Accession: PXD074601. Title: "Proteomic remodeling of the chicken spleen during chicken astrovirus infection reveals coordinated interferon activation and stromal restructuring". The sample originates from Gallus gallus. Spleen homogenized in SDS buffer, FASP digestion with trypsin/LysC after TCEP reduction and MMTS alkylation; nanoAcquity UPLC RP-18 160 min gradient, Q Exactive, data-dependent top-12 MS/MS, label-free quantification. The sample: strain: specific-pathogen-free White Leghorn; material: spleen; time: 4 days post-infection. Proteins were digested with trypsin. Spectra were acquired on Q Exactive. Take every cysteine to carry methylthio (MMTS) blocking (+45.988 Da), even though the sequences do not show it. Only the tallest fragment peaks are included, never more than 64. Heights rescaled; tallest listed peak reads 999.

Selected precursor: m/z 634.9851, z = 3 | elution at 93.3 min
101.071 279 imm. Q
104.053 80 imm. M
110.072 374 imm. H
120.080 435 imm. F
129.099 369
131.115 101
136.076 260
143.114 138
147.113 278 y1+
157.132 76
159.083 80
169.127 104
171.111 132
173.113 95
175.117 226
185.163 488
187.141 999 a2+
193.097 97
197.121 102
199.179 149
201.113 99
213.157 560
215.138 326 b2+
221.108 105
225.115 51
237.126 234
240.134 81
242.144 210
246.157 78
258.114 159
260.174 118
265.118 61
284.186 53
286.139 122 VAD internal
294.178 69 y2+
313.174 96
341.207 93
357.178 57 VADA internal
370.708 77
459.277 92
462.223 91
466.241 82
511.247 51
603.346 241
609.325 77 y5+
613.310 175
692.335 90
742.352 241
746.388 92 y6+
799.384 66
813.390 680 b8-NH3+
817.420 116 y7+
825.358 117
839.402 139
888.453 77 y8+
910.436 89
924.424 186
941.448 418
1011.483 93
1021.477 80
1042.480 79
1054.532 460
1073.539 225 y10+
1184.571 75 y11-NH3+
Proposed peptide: TIVADAMQGQAAHSDLFK
Match confidence: very likely
Formula: C82H131N23O27S
Precursor mass error: +1.5 ppm
Matched intensity: 37%
Backbone bonds with an ion: 8 of 17
Protein: RING-type E3 ubiquitin transferase (RNF213, A0A8V1ALH0)